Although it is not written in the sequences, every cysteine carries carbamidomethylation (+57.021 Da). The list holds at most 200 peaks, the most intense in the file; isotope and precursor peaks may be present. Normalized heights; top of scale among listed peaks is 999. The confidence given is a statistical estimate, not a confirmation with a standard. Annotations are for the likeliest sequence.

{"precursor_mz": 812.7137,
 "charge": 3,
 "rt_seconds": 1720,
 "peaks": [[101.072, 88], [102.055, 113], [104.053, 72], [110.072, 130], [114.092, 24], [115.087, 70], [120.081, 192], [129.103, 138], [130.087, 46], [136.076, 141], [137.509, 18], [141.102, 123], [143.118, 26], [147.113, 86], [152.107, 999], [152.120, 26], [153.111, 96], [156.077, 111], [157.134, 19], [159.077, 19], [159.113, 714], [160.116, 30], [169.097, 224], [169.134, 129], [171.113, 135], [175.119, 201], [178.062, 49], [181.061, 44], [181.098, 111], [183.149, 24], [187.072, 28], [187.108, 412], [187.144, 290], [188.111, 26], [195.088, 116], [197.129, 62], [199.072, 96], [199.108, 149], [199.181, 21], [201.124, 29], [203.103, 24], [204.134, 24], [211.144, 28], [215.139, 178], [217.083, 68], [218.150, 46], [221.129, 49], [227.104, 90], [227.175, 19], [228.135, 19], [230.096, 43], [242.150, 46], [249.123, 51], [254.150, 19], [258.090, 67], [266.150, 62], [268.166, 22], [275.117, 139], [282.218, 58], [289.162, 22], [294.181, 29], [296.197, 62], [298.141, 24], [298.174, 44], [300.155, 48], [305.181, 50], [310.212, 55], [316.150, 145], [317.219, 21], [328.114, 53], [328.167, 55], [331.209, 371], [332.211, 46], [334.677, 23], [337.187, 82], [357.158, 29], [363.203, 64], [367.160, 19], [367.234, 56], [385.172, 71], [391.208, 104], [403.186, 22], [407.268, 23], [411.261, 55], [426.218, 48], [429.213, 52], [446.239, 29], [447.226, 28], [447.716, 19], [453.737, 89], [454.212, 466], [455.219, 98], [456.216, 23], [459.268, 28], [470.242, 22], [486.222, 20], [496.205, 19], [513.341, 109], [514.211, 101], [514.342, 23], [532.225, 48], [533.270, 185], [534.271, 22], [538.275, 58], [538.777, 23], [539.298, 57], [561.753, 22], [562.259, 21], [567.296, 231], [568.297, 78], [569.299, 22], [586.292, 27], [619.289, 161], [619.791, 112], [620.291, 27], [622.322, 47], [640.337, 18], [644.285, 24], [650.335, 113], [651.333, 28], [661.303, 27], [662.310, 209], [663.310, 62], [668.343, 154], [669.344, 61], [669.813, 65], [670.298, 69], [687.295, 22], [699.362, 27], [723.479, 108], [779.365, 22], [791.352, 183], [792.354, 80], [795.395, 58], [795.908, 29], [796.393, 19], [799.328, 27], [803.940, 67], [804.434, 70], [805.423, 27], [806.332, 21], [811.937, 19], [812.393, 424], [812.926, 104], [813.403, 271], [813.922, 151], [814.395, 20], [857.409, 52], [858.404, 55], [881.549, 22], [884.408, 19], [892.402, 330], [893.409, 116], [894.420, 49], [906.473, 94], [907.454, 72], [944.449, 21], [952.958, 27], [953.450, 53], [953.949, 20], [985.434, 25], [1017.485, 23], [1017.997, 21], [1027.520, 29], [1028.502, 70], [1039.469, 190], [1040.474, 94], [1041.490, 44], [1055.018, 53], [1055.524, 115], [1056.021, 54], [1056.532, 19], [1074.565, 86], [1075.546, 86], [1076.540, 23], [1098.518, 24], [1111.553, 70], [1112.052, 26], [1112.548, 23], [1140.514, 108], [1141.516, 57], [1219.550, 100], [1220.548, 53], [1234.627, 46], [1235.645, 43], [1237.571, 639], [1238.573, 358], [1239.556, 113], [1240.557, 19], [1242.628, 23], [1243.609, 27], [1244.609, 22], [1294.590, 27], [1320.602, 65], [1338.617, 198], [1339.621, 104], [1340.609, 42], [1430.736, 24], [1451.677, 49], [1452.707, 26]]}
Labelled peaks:
m/z 102.055: Imm-E
m/z 120.081: Imm-F
m/z 159.113: a2
m/z 160.116: a2+i
m/z 169.097: b2-18
m/z 175.119: y1
m/z 187.108: b2
m/z 188.111: b2+i
m/z 298.141: b3-18
m/z 300.155: TPT internal
m/z 316.150: b3
m/z 331.209: y3
m/z 332.211: y3+i
m/z 385.172: b4-18
m/z 403.186: b4
m/z 411.261: K[+68.0262]IT internal
m/z 429.213: y4-17
m/z 446.239: y4
m/z 447.226: TPTF internal
m/z 454.212: PCK[+68.0262] internal
m/z 455.219: PCK[+68.0262] internal+i
m/z 470.242: CK[+68.0262]I internal
m/z 514.211: b5-18
m/z 532.225: b5
m/z 533.270: y5
m/z 534.271: y5+i
m/z 561.753: y10-18^2
m/z 562.259: y10-18^2+i
m/z 567.296: PCK[+68.0262]I internal
m/z 568.297: PCK[+68.0262]I internal+i
m/z 569.299: PCK[+68.0262]I internal+2i
m/z 619.289: y11^2
m/z 619.791: y11^2+i
m/z 620.291: y11^2+2i
m/z 661.303: y12-17^2
m/z 662.310: y6
m/z 663.310: y6+i
m/z 668.343: PCK[+68.0262]IT internal
m/z 669.344: PCK[+68.0262]IT internal+i
m/z 669.813: y12^2
m/z 791.352: y7
m/z 792.354: y7+i
m/z 892.402: y8
m/z 893.409: y8+i
m/z 894.420: y8+2i
m/z 944.449: y16-17^2
m/z 952.958: y16^2
m/z 985.434: b8
m/z 1017.485: y17^2
m/z 1039.469: y9
m/z 1040.474: y9+i
m/z 1098.518: b9
m/z 1140.514: y10
m/z 1141.516: y10+i
m/z 1219.550: y11-18
m/z 1220.548: y11-18+i
m/z 1237.571: y11
m/z 1238.573: y11+i
m/z 1320.602: y12-18
m/z 1338.617: y12
m/z 1339.621: y12+i
Sequences that fit:
1. SVESEPCK[+68.0262]ITPTFTEESDGVR (99%)
Elemental formula: C103H162N26O40S; Calculated mass: 2435.1162 Da; Intensity explained: 46%; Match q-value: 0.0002; From protein: UPF0381 protein YfcZ (yfcZ, P0AD33); Organism: Escherichia coli; Order not fixed by the main ion series: S1-V2, P6-K8, G19-V20

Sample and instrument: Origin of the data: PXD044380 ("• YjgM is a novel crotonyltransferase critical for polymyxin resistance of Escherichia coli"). Source organism: Escherichia coli. Recorded for this sample: material: whole-cell protein; genotype: wild type; extract: crotonyl-lysine peptide enrichment. Proteins were proteolysed with trypsin. Instrument: Q Exactive (fragmentation by HCD).